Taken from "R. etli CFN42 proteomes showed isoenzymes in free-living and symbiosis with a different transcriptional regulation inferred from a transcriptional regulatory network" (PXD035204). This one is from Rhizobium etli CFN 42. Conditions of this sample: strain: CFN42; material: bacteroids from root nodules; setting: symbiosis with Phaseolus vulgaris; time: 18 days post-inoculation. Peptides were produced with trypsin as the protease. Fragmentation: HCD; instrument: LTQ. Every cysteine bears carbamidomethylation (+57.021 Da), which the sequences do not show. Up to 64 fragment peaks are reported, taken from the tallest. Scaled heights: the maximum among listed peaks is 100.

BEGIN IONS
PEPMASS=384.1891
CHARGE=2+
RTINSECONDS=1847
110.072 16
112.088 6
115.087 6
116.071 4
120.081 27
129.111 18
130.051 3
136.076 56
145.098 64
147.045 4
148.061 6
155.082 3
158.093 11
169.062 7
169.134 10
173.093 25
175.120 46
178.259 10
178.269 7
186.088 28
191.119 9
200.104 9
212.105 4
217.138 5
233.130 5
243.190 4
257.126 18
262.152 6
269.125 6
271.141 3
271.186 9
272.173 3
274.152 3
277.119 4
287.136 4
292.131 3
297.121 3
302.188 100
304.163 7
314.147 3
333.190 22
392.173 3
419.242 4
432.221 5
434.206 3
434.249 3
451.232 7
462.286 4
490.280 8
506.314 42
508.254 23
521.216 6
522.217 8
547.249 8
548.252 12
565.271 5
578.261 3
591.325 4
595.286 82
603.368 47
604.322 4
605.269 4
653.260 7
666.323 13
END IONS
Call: TASGFER
Match probability: 0.99
Other possibilities: none in contention
Calculated mass: 766.3610 Da; Error: +3.5 ppm; Bonds covered: 6 of 6; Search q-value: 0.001; Taxon: Rhizobium etli; Neutral mass: 766.364 Da; Order not shown by the fragments: none
Peak identities:
595.286 → y5
145.098 → a2
175.120 → y1
120.081 → imm. F
173.093 → b2
508.254 → y4
666.323 → y6
158.093 → y1-NH3
451.232 → y3
304.163 → y2
112.088 → imm. R-NH3
287.136 → y2-NH3
578.261 → y5-NH3
155.082 → b2-H2O
434.206 → y3-NH3
292.131 → int(SGF)